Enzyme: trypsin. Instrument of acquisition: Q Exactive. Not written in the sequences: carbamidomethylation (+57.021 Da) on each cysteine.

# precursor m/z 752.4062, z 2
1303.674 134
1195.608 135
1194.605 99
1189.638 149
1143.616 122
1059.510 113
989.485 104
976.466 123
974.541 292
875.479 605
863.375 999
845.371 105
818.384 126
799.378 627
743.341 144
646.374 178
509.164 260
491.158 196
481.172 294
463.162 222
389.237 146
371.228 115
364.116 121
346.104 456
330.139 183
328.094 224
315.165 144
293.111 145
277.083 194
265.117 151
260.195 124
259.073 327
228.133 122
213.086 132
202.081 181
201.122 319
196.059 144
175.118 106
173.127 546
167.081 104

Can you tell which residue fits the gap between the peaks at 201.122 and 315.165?
Taking the difference yields 114.043, in agreement with asparagine (N), residue mass 114.043.

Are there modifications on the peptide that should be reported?
No modifications to list.

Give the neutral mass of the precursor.
1502.798 Da, the result of (m/z minus 1.00728) times 2.

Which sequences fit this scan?
1. SINSQVTQSAVELK, 99%

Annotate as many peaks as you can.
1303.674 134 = y12
1195.608 135 = ?
1194.605 99 = ?
1189.638 149 = y11
1143.616 122 = ?
1059.510 113 = ?
989.485 104 = ?
976.466 123 = ?
974.541 292 = y9
875.479 605 = y8
863.375 999 = ?
845.371 105 = ?
818.384 126 = ?
799.378 627 = ?
743.341 144 = ?
646.374 178 = y6
509.164 260 = ?
491.158 196 = ?
481.172 294 = ?
463.162 222 = ?
389.237 146 = y3
371.228 115 = y3-H2O
364.116 121 = ?
346.104 456 = ?
330.139 183 = int NSQ
328.094 224 = ?
315.165 144 = b3
293.111 145 = ?
277.083 194 = ?
265.117 151 = ?
260.195 124 = y2
259.073 327 = ?
228.133 122 = ?
213.086 132 = ?
202.081 181 = ?
201.122 319 = b2
196.059 144 = ?
175.118 106 = ?
173.127 546 = a2
167.081 104 = ?

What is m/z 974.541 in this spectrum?
m/z 974.541, ion y9, the last 9 residues (VTQSAVELK), charge 1+.